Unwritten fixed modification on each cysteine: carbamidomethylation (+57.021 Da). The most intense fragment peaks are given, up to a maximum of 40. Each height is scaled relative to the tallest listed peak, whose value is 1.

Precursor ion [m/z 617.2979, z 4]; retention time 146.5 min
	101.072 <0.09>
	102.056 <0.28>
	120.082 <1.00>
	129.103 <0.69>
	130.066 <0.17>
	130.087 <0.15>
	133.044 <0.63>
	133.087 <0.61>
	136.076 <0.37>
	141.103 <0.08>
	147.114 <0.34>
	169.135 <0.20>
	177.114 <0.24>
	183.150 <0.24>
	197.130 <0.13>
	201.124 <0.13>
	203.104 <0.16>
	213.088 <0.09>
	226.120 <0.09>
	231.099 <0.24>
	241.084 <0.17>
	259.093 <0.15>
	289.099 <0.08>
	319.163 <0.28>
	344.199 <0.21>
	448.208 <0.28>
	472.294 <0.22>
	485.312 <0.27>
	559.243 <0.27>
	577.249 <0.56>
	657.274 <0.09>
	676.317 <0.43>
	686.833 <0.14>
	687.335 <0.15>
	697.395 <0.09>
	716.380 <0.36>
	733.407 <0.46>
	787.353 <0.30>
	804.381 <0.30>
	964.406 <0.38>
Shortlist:
1. KFPVFNPATEEELCQVEEGDK | very likely
Mods: only the fixed ones
Intensity explained: 79%
Backbone bonds with an ion: 9 of 20
From protein: Aldehyde dehydrogenase 1A1 (ALDH1A1, P00352)
Protein positions: 37-57
Precursor neutral mass: 2465.162 Da
Marked peaks: 147.114 [y1 +K], 319.163 [y3 +GD], 448.208 [y4 +E], 577.249 [y5 +E], 676.317 [y6 +V], 804.381 [y7 +Q], 964.406 [y8 +C], 472.294 [b4], 733.407 [b6 +FN], 129.103 [y1-H2O], 130.087 [y1-NH3], 559.243 [y5-H2O], 787.353 [y7-NH3], 716.380 [b6-NH3], 686.833 [b12-NH3^2], 169.135 [internal-PV-CO], 197.130 [internal-PV], 203.104 [internal-TE-CO], 213.088 [internal-TE-H2O], 231.099 [internal-TE], 241.084 [internal-EE-H2O], 259.093 [internal-EE], 289.099 [internal-CQ], 344.199 [internal-FPV], 657.274 [internal-PATEEE], 101.072 [Q immonium], 102.056 [E immonium], 120.082 [F immonium], 133.044 [C(cam) immonium], 687.335 [b12-NH3^2 iso1]

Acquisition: The sample material stems from Homo sapiens. Recorded for this sample: method: Q Exactive, LC-MS/MS. Enzyme: trypsin. How were the ions fragmented? By HCD.